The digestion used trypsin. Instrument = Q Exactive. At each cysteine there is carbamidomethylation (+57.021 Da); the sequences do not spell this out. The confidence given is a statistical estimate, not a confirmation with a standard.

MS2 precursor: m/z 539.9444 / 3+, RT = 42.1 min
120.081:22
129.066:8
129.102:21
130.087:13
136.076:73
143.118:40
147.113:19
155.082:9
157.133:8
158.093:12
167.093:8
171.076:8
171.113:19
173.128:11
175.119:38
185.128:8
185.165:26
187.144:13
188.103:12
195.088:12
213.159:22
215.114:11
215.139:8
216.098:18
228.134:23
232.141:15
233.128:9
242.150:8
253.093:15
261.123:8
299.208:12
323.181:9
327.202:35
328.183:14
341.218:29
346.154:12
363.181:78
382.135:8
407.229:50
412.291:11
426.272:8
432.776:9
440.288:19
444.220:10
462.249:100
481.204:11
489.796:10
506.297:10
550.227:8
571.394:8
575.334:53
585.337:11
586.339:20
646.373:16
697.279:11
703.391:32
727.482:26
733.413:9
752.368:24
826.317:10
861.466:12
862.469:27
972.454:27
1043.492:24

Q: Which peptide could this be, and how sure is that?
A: AVVGHSSGGYGALVMGR
Confidence: near certain

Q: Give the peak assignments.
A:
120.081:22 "?"
129.066:8 "internal-GA"
129.102:21 "?"
130.087:13 "?"
136.076:73 "immonium Y"
143.118:40 "a(2)"
147.113:19 "?"
155.082:9 "?"
157.133:8 "internal-AL-CO"
158.093:12 "y(1)-NH3"
167.093:8 "internal-GH-CO"
171.076:8 "?"
171.113:19 "b(2)"
173.128:11 "?"
175.119:38 "y(1)"
185.128:8 "internal-AL"
185.165:26 "internal-LV-CO"
187.144:13 "?"
188.103:12 "?"
195.088:12 "internal-GH"
213.159:22 "internal-LV"
215.114:11 "y(2)-NH3"
215.139:8 "?"
216.098:18 "?"
228.134:23 "?"
232.141:15 "y(2)"
233.128:9 "?"
242.150:8 "internal-GAL"
253.093:15 "?"
261.123:8 "?"
299.208:12 "a(4)"
323.181:9 "?"
327.202:35 "b(4)"
328.183:14 "?"
341.218:29 "internal-GALV"
346.154:12 "y(3)-NH3"
363.181:78 "y(3)"
382.135:8 "?"
407.229:50 "?"
412.291:11 "?"
426.272:8 "?"
432.776:9 "?"
440.288:19 "?"
444.220:10 "?"
462.249:100 "y(4)"
481.204:11 "?"
489.796:10 "?"
506.297:10 "?"
550.227:8 "?"
571.394:8 "?"
575.334:53 "y(5)"
585.337:11 "?"
586.339:20 "?"
646.373:16 "y(6)"
697.279:11 "?"
703.391:32 "y(7)"
727.482:26 "?"
733.413:9 "?"
752.368:24 "b(9)"
826.317:10 "?"
861.466:12 "?"
862.469:27 "?"
972.454:27 "b(11)"
1043.492:24 "b(12)"

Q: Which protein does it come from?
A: Esterase (MXAN_4392, Q1D458), residues 136 to 152.

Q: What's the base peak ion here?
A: m/z 462.249 is labelled y(4), which refers to the last 4 residues (VMGR), charge 1+.

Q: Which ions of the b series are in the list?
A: b2, b4, b9, b11 and b12.

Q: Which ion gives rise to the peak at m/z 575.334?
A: Assignment for m/z 575.334: y(5), i.e. the last 5 residues (LVMGR), charge 1+.